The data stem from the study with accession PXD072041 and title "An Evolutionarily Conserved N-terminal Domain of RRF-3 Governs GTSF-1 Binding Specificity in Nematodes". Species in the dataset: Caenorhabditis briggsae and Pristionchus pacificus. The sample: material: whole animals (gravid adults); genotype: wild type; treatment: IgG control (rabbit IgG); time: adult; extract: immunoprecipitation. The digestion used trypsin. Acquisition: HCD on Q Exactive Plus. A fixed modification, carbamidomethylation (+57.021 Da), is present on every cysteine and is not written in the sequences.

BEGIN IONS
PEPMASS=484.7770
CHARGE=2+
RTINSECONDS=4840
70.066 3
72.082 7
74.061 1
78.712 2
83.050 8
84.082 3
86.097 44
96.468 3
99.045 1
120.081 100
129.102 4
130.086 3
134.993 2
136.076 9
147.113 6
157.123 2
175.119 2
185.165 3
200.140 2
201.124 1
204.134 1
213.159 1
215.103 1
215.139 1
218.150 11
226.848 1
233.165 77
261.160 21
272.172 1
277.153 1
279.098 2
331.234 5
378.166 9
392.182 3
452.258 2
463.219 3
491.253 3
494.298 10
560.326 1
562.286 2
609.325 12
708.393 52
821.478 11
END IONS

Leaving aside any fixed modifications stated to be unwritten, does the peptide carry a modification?
No, none to report.

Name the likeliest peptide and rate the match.
FLVDYLAK
Chance of being right: 99%

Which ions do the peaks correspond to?
72.08 -> Imm-V; 84.08 -> Imm-K-NH3; 86.10 -> Imm-L/I; 120.08 -> Imm-F; 129.10 -> y1-H2O+; 130.09 -> y1-NH3+; 136.08 -> Imm-Y; 147.11 -> y1+; 185.17 -> internal-LV-CO; 200.14 -> y2-H2O+; 201.12 -> y2-NH3+; 213.16 -> internal-LV; 215.10 -> internal-VD; 218.15 -> y2+; 233.17 -> a2+; 261.16 -> b2+; 277.15 -> internal-YL; 279.10 -> internal-DY; 331.23 -> y3+; 378.17 -> internal-VDY; 392.18 -> internal-DYL; 463.22 -> internal-DYLA; 491.25 -> internal-LVDY; 494.30 -> y4+; 609.33 -> y5+; 708.39 -> y6+; 821.48 -> y7+

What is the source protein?
NADH:ubiquinone reductase (H(+)-translocating) (ND5, B1PE44, Caenorhabditis briggsae), residues 463 to 470.

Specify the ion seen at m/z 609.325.
The signal at m/z 609.325 is annotated y5+: the last 5 residues (DYLAK), charge 1+.

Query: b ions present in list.
b2.